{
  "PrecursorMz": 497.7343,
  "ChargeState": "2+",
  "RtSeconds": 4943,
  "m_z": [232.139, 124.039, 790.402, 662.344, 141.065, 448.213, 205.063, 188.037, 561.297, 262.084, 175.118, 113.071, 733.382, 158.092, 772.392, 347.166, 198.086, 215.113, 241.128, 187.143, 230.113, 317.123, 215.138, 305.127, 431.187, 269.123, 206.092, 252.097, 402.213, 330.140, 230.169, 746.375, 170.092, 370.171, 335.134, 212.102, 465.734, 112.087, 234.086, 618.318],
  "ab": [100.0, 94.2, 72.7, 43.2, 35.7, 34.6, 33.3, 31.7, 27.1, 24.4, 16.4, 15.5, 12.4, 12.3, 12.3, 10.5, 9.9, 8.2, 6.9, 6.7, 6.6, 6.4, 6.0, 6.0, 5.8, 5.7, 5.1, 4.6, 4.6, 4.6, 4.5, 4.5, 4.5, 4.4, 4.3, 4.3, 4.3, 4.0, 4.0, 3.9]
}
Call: GM[Oxidation]GATLTDGR (prob. 0.99)
Elemental formula: C38H67N13O16S; Precursor mass error: -0.9 ppm; Cleavages seen: 8 of 9; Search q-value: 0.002; From protein: Uncharacterized protein (CHLRE_02g144450v5, A8J0T8); Species: Chlamydomonas reinhardtii
Peak identities: 175.118 [y1 +R], 232.139 [y2 +G], 347.166 [y3 +D], 448.213 [y4 +T], 561.297 [y5 +L], 662.344 [y6 +T], 733.382 [y7 +A], 790.402 [y8 +G], 205.063 [b2 +GM[Oxidation]], 262.084 [b3 +G], 158.092 [y1-NH3], 215.113 [y2-NH3], 330.140 [y3-NH3], 431.187 [y4-NH3], 772.392 [y8-H2O], 141.065 [b2-CH4SO], 198.086 [b3-CH4SO], 269.123 [b4-CH4SO], 370.171 [b5-CH4SO], 465.734 [parent-CH4SO++], 187.143 [int. TL-CO], 212.102 [int. GAT-H2O], 215.138 [int. TL], 230.113 [int. GAT], 112.087 [Imm-R-NH3]

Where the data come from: Sample species: Chlamydomonas reinhardtii. Recorded for this sample: method: TMT 6-plex, Q Exactive Plus. Digest: trypsin. Fragmented using HCD.